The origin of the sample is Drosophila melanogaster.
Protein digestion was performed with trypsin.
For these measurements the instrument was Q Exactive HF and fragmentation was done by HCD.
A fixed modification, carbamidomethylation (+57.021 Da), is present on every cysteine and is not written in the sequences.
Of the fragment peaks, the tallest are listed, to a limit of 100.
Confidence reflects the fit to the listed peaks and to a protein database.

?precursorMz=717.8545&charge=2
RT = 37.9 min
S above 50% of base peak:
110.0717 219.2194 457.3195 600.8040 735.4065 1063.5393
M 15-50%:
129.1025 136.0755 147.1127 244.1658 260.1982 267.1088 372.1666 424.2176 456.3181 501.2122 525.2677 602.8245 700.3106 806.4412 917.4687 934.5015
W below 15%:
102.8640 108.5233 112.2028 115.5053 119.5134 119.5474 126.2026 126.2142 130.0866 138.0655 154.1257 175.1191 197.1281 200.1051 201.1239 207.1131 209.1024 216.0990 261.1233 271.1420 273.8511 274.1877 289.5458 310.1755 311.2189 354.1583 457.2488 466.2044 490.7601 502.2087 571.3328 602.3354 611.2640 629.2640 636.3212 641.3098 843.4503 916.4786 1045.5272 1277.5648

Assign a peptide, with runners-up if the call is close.
#1 YAHEQAPLTGGYK: very strong, 99%

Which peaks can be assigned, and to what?
immonium H (110.0717), y1-H2O (129.1025), y1-NH3 (130.0866), immonium Y (136.0755), y1 (147.1127), int QA (200.1051), a2 (207.1131), int AH (209.1024), int TGG (216.0990), int HE (267.1088), y2 (310.1755), b3-H2O (354.1583), b3 (372.1666), y4 (424.2176), int AHEQ (466.2044), b4 (501.2122), y5 (525.2677), y11++ (600.8040), b5-H2O (611.2640), b5 (629.2640), y12++ (636.3212), b6 (700.3106), y7 (735.4065), y8 (806.4412), y9-H2O (916.4786), y9-NH3 (917.4687), y9 (934.5015), y10-H2O (1045.5272), y10 (1063.5393)

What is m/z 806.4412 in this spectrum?
The identity of the m/z 806.4412 peak is y8: the last 8 residues (APLTGGYK), charge 1+.

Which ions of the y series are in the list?
y1, y2, y4, y5, y7, y8, y9, y10, y11 and y12.

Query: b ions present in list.
b3, b4, b5 and b6.

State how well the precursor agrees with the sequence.
The calculated m/z equals 717.8542; accordingly, the error equals +0.4 ppm.